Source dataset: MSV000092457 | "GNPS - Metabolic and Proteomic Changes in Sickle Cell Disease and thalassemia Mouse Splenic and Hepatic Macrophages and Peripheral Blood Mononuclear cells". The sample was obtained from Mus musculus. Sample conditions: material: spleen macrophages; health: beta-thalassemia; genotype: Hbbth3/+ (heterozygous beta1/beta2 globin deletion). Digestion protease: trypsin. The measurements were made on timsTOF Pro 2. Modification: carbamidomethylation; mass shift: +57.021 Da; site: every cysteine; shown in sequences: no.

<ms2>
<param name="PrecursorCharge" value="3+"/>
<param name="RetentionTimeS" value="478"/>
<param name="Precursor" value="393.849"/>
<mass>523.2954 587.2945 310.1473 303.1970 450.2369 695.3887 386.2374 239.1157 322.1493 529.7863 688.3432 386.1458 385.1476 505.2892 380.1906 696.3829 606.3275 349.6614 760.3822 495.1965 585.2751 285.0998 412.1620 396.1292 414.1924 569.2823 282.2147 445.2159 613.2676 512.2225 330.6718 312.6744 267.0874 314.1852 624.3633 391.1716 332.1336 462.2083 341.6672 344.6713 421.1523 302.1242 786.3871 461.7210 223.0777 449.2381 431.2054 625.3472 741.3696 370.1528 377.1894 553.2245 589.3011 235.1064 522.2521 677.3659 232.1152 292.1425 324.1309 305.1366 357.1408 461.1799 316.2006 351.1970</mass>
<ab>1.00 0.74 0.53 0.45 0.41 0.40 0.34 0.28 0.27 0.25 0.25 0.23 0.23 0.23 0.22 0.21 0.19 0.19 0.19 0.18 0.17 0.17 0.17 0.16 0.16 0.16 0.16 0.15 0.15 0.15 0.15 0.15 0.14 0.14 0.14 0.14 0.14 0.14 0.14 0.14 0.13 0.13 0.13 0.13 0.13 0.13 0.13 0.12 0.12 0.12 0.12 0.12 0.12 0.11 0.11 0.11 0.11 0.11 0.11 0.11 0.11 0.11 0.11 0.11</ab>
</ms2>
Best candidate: EAGYATHM[Oxidation]VGK (99%)
PTMs: oxidation on M8; Matched intensity: 31%; Bond coverage: 6 of 10; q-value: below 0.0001; Precursor neutral mass: 1178.525 Da
Identified fragments: [(303.1970, "y3"), (450.2369, "y4"), (587.2945, "y5"), (688.3432, "y6"), (344.6713, "y6^2"), (380.1906, "y7^2"), (461.7210, "y8^2"), (386.2374, "y4-CH4SO"), (523.2954, "y5-CH4SO"), (312.6744, "y6-CH4SO^2"), (741.3696, "y7-H2O")]